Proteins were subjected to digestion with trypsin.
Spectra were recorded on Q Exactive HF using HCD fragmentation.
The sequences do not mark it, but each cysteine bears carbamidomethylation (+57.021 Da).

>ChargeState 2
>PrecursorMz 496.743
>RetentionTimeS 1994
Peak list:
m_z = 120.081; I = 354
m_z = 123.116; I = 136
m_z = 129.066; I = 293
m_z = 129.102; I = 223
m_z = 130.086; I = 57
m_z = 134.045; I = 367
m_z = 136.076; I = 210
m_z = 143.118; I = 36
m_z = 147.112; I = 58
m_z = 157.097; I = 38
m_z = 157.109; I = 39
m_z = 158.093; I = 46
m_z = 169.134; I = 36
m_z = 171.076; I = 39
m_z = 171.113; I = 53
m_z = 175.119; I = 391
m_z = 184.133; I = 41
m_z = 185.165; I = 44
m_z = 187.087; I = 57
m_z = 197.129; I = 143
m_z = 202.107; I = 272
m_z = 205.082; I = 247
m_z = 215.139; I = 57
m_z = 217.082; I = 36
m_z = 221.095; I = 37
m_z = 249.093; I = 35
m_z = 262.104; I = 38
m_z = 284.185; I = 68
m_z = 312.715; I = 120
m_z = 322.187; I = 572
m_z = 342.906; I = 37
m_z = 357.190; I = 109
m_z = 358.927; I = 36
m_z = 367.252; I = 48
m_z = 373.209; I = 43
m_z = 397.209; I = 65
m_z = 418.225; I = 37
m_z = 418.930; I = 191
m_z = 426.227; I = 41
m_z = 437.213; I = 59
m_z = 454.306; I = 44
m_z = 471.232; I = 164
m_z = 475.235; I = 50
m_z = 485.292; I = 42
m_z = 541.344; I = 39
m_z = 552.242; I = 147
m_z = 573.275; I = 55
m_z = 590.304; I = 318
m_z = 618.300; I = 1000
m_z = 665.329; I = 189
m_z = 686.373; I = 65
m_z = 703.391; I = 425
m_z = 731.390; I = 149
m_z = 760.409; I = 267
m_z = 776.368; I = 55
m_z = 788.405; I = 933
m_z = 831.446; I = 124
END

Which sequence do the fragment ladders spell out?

Taking the precursor at m/z 496.743 with its charge of 2+, we get a neutral mass of 991.471 Da.

Stepping through the y ions from the C-terminus, beginning from water plus a proton (19.018):
y1 134.045: +115.027 = D
y2 205.082: +71.037 = A
y3 262.104: +57.022 = G
Mass difference, last y ion to MH+: 730.37 = residues left unassigned

b ions in order from the N-terminus, measured from a proton (1.007):
b(n) 357.190: +356.183 = residues left unassigned
b(n) 471.232: +114.042 = tentatively N, or G + G
b(n) 618.300: +147.068 = F
b(n) 731.390: +113.090 = L/I
b(n) 788.405: +57.015 = G
The gap from the last b ion to the whole peptide (MH+, less water) is 186.06, which corresponds to a gap, perhaps W, or A + D, or E + G

Combined: {356.183}{114.042}FLGAD. These steps give only the mass of each gap. L is written for L/I.

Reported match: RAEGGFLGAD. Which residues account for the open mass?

RAE accounts for the 356.183 gap (calc. 356.181).
GG accounts for the 114.042 gap (calc. 114.043).
Calculated mass 991.472 Da; observed 991.471 Da.

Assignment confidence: confident, 99%
Matched peaks: 134.045 -> y1 | 205.082 -> y2 | 262.104 -> y3 | 357.190 -> b3 | 471.232 -> b5 | 618.300 -> b6 | 731.390 -> b7 | 788.405 -> b8 | 590.304 -> a6 | 703.391 -> a7 | 760.409 -> a8 | 120.081 -> Imm-F